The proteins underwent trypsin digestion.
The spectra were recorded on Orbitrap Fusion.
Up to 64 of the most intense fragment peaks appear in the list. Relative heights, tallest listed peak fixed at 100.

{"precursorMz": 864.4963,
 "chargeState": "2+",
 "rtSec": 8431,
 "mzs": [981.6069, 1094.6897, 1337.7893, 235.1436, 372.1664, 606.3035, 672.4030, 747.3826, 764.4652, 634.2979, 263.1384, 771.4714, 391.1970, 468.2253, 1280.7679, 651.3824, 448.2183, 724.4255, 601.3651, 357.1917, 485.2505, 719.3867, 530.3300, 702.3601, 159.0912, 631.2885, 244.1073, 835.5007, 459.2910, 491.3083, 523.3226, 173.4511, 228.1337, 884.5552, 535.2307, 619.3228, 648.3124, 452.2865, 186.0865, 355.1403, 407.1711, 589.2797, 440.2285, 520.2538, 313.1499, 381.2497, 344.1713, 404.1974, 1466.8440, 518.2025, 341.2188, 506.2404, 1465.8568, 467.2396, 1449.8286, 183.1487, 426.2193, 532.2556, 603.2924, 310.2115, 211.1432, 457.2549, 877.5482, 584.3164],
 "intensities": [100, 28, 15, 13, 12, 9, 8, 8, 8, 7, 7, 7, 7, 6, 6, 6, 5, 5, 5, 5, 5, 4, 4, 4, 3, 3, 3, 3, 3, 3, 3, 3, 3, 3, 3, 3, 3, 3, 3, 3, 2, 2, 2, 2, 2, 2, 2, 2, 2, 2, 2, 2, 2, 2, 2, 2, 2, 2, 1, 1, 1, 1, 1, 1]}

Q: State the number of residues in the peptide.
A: Residue count: 16.

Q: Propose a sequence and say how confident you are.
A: YVQGWLPIVAAAQLAK (0.99)

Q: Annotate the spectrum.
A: y4 at 459.29, y5 at 530.33, y6 at 601.37, y7 at 672.40, y8 at 771.47, y9 at 884.56, y10 at 981.61, y10 2+ at 491.31, y11 at 1094.69, y12 at 1280.77, y13 at 1337.79, y14 at 1465.86, b2 at 263.14, b3 at 391.20, b4 at 448.22, b5 at 634.30, b6 at 747.38, a2 at 235.14, a5 at 606.30, a6 at 719.39, internal LP-CO at 183.15, internal QG at 186.09, internal LP at 211.14, internal VQ at 228.13, internal GW at 244.11, internal PIV at 310.21, internal GWL at 357.19, internal QGW at 372.17, internal PIVA at 381.25, internal PIVAA at 452.29, internal QGWL at 485.25, internal PIVAAA at 523.32, immonium W at 159.09